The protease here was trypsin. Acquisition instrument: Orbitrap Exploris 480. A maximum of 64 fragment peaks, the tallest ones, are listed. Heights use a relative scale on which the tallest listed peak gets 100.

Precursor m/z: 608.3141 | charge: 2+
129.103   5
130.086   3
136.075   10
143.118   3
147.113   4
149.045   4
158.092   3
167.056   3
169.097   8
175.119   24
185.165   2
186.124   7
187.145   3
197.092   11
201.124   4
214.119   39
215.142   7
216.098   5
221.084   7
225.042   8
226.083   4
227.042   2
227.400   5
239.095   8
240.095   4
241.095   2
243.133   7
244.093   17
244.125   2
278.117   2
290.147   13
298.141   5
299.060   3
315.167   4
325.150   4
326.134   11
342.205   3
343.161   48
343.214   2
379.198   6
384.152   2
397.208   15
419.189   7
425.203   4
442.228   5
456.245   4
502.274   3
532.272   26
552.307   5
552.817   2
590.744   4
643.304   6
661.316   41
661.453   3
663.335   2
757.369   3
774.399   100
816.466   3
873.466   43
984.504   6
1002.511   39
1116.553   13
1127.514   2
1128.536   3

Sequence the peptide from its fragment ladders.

The precursor has m/z 608.3141 and charge 2+, which gives a neutral mass of 1214.614 Da.

y ions in order from the C-terminus, measured from water plus a proton (19.018):
y1 175.119: +156.101 = R
y2 290.147: +115.028 = D
y3 419.189: +129.042 = E
y4 532.272: +113.083 = L/I
y5 661.316: +129.044 = E
y6 774.399: +113.083 = L/I
y7 873.466: +99.067 = V
y8 1002.511: +129.045 = E
y9 1116.553: +114.042 = N
What remains between the final y ion and the whole peptide (MH+)? 99.07 = V

b series (read from the N-terminus; start 1.007, a proton):
b2 214.119: +213.112 = perhaps G + R, or N + V (order unknown)
b3 343.161: +129.042 = E
b4 442.228: +99.067 = V

For the matched peptide, VNEVLEIEDR, the calculated mass is 1214.614 Da. The ladders do not distinguish L from I.

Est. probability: 99%
Annotation:
175.119: y1 +R
290.147: y2 +D
419.189: y3 +E
532.272: y4 +I
661.316: y5 +E
774.399: y6 +L
873.466: y7 +V
1002.511: y8 +E
1116.553: y9 +N
214.119: b2 +VN
343.161: b3 +E
442.228: b4 +V
158.092: y1-17
643.304: y5-18
757.369: y6-17
984.504: y8-18
197.092: b2-17
325.150: b3-18
326.134: b3-17
425.203: b4-17
186.124: a2
315.167: a3
216.098: internal NE-28
226.083: internal NE-18
243.133: internal LE
244.093: internal NE
342.205: internal EVL
456.245: internal NEVL